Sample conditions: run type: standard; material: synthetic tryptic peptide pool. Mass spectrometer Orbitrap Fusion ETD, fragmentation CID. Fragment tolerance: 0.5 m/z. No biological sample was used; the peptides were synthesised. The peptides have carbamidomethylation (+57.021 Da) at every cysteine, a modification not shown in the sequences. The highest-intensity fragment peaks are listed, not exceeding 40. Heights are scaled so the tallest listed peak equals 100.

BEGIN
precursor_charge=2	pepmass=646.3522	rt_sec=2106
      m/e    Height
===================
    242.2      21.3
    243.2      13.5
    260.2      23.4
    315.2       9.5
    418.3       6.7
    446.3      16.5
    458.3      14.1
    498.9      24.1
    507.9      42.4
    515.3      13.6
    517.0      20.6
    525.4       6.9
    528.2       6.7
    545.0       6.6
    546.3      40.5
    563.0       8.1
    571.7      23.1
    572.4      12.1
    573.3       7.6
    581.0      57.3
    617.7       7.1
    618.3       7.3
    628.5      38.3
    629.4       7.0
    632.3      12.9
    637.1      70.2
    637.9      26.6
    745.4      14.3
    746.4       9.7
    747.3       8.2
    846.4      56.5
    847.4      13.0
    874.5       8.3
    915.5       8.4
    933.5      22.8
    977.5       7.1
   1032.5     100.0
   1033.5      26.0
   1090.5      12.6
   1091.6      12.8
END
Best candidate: TRVTDSSVSVQL
Assignment confidence: 0.99
Mods: none
Molecular formula: C53H94N16O21
Precursor mass error: +9.2 ppm
Share of listed intensity explained: 57%
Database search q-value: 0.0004
Specificity: one end was not made by the enzyme
Matched peaks:
y2-18 242.2
y2 260.2
y4 446.3
b4 458.3
b10^2 517.0
y5-17 528.2
b5 573.3
b11^2 581.0
y6 632.3
prec-18^2 637.1
b8 846.4
b8 13C 847.4
b9-18 915.5
b9 933.5
b10 1032.5
b10 13C 1033.5